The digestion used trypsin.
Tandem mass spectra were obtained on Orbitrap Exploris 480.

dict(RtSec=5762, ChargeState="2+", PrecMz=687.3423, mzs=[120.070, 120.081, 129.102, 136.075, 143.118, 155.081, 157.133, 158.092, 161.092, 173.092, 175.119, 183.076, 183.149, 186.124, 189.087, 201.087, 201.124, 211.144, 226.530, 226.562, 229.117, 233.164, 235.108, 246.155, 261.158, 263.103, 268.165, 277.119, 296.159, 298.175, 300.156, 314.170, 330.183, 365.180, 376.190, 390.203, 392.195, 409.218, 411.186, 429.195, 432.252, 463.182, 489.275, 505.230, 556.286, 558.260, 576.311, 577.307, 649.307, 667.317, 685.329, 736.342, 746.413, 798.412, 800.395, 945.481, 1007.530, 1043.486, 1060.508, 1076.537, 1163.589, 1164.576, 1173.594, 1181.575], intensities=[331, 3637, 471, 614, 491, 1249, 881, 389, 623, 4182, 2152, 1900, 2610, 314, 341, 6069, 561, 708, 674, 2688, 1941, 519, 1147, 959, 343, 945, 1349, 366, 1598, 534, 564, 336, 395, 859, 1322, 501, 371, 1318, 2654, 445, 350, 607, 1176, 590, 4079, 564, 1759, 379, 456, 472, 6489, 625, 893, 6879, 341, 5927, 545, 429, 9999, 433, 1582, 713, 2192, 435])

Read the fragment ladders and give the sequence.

Given a precursor m/z of 687.3423 and a charge of 2+, the neutral mass equals 1372.670 Da.

Reading the y ions from the C-terminus, with water plus a proton (19.018) as the start:
y1 175.119: +156.101 = R
y2 246.155: +71.036 = A
y3 409.218: +163.063 = Y
y4 556.286: +147.068 = F
y5 685.329: +129.043 = E
y6 798.412: +113.083 = L/I
y7 945.481: +147.069 = F
y8 1060.508: +115.027 = D
y9 1173.594: +113.086 = L/I
What remains between the final y ion and the whole peptide (MH+)? 200.08 = a gap that could be A + E

b ladder, starting at 1.007 for a proton, read from the N-terminus:
b2 201.087: +200.080 = a gap that could be A + E
b3 314.170: +113.083 = L/I
b4 429.195: +115.025 = D

These singly charged ions give only part of the sequence: [200.080]LDFLEFYAR. Each L may be isoleucine.

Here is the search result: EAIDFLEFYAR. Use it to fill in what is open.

- EA: calculated 200.080, observed 200.080
Peptide mass: 1372.666 Da (calculated).

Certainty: 0.99
Peak assignments: 175.119 -> y1; 246.155 -> y2; 409.218 -> y3; 556.286 -> y4; 685.329 -> y5; 798.412 -> y6; 945.481 -> y7; 1060.508 -> y8; 1173.594 -> y9; 201.087 -> b2; 314.170 -> b3; 429.195 -> b4; 158.092 -> y1-NH3; 392.195 -> y3-NH3; 667.317 -> y5-H2O; 1043.486 -> y8-NH3; 183.076 -> b2-H2O; 296.159 -> b3-H2O; 411.186 -> b4-H2O; 558.260 -> b5-H2O; 173.092 -> a2; 201.124 -> int. ID-CO; 229.117 -> int. ID; 233.164 -> int. FL-CO; 235.108 -> int. YA; 261.158 -> int. FL; 263.103 -> int. DF; 277.119 -> int. EF; 300.156 -> int. AID; 390.203 -> int. FLE; 505.230 -> int. DFLE; 120.081 -> Imm-F; 136.075 -> Imm-Y